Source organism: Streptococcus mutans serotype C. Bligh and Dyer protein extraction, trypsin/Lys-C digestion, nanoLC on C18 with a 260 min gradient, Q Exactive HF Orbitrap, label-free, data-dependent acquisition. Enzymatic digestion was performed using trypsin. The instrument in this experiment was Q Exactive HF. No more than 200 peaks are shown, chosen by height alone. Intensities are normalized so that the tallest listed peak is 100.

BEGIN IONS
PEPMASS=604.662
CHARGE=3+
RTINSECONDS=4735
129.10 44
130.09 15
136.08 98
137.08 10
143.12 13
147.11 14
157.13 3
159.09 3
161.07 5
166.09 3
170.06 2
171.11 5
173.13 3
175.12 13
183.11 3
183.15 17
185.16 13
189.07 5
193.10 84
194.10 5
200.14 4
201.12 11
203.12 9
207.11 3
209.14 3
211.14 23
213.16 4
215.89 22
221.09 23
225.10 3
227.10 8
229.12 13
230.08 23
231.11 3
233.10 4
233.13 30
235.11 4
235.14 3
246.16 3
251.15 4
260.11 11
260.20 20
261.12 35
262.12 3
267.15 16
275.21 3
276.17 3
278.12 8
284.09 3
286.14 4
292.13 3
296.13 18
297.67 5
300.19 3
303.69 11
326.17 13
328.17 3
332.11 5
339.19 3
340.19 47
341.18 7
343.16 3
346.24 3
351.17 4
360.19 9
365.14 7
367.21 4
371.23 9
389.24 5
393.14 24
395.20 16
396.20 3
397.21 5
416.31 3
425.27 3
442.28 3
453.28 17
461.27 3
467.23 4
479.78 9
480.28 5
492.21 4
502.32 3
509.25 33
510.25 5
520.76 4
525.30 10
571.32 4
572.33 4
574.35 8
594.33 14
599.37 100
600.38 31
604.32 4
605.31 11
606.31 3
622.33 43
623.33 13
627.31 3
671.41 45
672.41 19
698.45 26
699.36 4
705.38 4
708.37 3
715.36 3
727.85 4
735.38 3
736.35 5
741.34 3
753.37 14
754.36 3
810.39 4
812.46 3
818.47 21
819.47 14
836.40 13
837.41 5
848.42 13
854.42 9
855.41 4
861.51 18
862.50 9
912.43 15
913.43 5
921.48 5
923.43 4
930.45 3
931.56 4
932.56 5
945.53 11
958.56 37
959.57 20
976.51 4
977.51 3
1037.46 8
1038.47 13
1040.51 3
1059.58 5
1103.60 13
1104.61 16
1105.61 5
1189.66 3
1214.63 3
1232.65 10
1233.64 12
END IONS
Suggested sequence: ASHVNIMTPYVPLELK (prob. 99%)
Mods: none | Molecular formula: C83H134N20O23S | Intensity explained: 44% | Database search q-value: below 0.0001 | Protein: Thioredoxin reductase (trxB, Q8KWU2) | Precursor neutral mass: 1810.964 Da | Stretches of unproven order: A1-H3
Marked peaks: 147.11 (y1); 260.20 (y2); 389.24 (y3); 502.32 (y4); 599.37 (y5); 300.19 (y5^2); 698.45 (y6); 861.51 (y7); 958.56 (y8); 479.78 (y8^2); 296.13 (b3); 395.20 (b4); 509.25 (b5); 622.33 (b6); 753.37 (b7); 854.42 (b8); 129.10 (y1-18); 130.09 (y1-17); 371.23 (y3-18); 278.12 (b3-18); 492.21 (b5-17); 736.35 (b7-17); 836.40 (b8-18); 467.23 (b9-18^2); 367.21 (a4); 594.33 (a6); 340.19 (int. PLE); 360.19 (int. PYV); 136.08 (imm. Y); 137.08 (imm. Y+i); 480.28 (y8^2+i); 510.25 (b5+i); 600.38 (y5+i); 623.33 (b6+i); 837.41 (b8-18+i); 855.41 (b8+i); 959.57 (y8+i)